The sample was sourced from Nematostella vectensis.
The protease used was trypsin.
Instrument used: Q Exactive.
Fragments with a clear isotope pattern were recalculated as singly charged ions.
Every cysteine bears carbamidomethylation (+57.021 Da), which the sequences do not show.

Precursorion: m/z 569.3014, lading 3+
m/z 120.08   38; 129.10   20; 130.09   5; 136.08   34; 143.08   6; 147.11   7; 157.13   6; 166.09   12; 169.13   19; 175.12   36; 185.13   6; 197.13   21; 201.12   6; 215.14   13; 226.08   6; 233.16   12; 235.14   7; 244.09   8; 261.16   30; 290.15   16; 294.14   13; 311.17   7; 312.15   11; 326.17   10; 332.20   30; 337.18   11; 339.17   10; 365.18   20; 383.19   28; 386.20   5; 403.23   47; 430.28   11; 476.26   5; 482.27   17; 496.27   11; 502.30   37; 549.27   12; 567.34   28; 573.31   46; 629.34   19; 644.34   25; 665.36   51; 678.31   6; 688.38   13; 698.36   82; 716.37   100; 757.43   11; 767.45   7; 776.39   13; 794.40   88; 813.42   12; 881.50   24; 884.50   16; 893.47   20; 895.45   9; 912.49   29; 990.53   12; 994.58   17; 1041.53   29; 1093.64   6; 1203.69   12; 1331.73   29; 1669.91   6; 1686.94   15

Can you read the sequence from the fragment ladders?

For precursor m/z 569.3014 and charge 3+: neutral mass 1704.882 Da.

y ions: C-terminus first, starting mass water plus a proton (19.018):
y1 175.12: +156.10 = R
y2 290.15: +115.03 = D
y3 403.23: +113.08 = L/I
y4 502.30: +99.07 = V
y5 665.36: +163.06 = Y
y6 794.40: +129.04 = E
y7 893.47: +99.07 = V
y8 990.53: +97.06 = P
Step from the final y ion to the whole peptide (MH+): 715.36 = an open gap

b-ion ladder, read starting at the N-terminus, from a single proton (1.007):
b(n) 482.27: +481.26 = an open gap
b(n) 629.34: +147.07 = F
b(n) 716.37: +87.03 = S
b(n) 813.42: +97.05 = P
b(n) 912.49: +99.07 = V
b(n) 1041.53: +129.04 = E

Putting the steps together: <481.26>FSPVEYVLDR. This is not a full sequence. Leu and Ile weigh the same, so both are written L.

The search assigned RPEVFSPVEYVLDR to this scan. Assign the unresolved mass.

481.26 Da is RPEV, whose residues add up to 481.265.
The whole peptide comes to 1704.884 Da, against 1704.882 measured.

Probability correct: 99%
Peak annotations:
716.37  b6
794.40  y6
698.36  b6-H2O
665.36  y5
403.23  y3
120.08  F immonium
502.30  y4
175.12  y1
136.08  Y immonium
1041.53  b9
912.49  b8
197.13  internal PV
893.47  y7
629.34  b5
169.13  internal PV-CO
482.27  b4
290.15  y2
884.50  a8
688.38  a6
776.39  y6-H2O
813.42  b7
990.53  y8
326.17  internal PEV
386.20  y3-NH3